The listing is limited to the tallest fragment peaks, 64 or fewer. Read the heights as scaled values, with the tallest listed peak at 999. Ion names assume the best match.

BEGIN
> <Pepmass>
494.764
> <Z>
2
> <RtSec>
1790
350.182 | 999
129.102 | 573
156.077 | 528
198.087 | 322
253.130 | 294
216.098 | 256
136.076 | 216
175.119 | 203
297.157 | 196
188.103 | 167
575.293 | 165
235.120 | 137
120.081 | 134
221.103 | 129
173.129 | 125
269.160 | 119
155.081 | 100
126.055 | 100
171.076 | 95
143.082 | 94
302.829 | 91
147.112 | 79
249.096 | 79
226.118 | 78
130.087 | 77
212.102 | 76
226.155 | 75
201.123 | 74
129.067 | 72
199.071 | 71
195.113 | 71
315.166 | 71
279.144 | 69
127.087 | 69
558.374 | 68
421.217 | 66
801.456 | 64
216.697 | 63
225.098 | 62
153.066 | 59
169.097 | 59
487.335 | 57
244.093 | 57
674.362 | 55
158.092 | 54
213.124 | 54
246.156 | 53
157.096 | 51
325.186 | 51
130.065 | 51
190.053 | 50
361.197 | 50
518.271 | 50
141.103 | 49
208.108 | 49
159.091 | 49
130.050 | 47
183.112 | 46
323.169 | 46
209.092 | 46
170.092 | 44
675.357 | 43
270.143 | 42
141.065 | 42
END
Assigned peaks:
mz,ion
127.087,int(GP-CO)
129.102,int(VG-CO)
141.103,int(PA-CO)
155.081,int(GP)
156.077,y1
157.096,int(VG)
169.097,int(PA)
173.129,int(TV-CO)
183.112,int(TV-H2O)
188.103,a2
195.113,int(PP)
198.087,b2-H2O
199.071,b2-NH3
201.123,int(TV)
216.098,b2
226.118,int(GPA)
235.120,y2-H2O
253.130,y2
297.157,b3-H2O
315.166,b3
323.169,int(GPAP)
325.186,int(VGPA)
350.182,y3
421.217,y4
518.271,y5
575.293,y6
674.362,y7
Possible peptides: {"NTVVGPAPPH": "99%"}
Modified residues: none
Molecular formula: C44H69N13O13
Monoisotopic mass: 987.5138 Da
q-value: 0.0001
Cleavage: one end was not made by the enzyme

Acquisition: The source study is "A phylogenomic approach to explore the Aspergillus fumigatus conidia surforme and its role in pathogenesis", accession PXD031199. Trypsin shaving of the conidial surface of four Aspergillus species (A. fumigatus, A. fischeri, A. oerlinghausenensis, A. lentulus) in resting and swollen (4 h germinated) conidia. The aim is to find surface proteins unique to A. fumigatus. Three biological replicates per species. Sample details: material: conidial surface peptides (trypsin shaving); medium: potato dextrose agar. Peptides were produced with trypsin as the protease. The mass spectrometer used for acquisition was Q Exactive HF.